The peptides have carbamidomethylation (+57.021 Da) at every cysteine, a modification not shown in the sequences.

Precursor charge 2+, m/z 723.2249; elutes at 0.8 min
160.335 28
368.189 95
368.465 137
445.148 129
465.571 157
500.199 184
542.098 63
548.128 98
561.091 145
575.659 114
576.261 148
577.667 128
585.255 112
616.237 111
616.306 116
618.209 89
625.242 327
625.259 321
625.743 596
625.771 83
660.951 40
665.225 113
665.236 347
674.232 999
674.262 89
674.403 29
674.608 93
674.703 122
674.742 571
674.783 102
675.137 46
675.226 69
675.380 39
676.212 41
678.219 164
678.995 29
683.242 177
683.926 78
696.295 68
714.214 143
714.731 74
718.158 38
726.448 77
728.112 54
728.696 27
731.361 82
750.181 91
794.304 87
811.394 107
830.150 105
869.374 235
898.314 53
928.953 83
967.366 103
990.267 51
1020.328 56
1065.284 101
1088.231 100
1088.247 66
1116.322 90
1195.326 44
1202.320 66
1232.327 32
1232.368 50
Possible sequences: no confident match
Neutral mass: 1444.435 Da

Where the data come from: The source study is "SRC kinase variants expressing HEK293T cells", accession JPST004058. Organism: Homo sapiens. Sample conditions: strain: HEK293T; material: cell lysate; extract: TiO2 phosphopeptide enrichment; genotype: GFP only (control). Proteins were digested with trypsin.